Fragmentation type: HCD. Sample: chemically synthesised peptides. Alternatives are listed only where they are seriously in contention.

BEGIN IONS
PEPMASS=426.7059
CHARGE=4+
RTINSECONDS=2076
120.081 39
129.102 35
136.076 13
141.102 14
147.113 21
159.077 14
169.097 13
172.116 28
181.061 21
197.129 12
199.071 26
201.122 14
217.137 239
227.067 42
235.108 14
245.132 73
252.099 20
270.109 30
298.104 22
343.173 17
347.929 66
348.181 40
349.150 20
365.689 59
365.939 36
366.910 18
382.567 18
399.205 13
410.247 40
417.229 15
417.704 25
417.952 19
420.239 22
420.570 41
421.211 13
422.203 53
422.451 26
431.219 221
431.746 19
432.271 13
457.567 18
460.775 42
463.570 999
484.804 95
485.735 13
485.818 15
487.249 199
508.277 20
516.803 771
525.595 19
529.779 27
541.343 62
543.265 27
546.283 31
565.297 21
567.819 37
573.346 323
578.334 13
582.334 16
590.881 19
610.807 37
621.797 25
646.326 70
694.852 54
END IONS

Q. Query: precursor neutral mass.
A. 1702.794 Da, obtained as 4 × (m/z − 1.00728).

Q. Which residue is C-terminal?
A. Lysine (K)

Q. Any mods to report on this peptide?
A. No modifications to list.

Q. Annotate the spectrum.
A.
- 120.081: immonium F
- 129.102: y1-18
- 141.102: internal AP-28
- 147.113: y1
- 169.097: internal AP
- 227.067: b2-18
- 298.104: b3-18
- 347.929: y11^4+
- 348.181: y11^4+ iso1
- 365.689: y12^4+
- 365.939: y12^4+ iso1
- 422.203: prec-18^4+
- 422.451: prec-17^4+
- 431.219: y10^3+
- 463.570: y11^3+
- 487.249: y12^3+
- 525.595: y13^3+
- 546.283: y8^2+
- 610.807: y9^2+
- 646.326: y10^2+
- 694.852: y11^2+

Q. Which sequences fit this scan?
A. EDAPAEHVERFFEK
Assignment confidence: 99%
Also possible: none close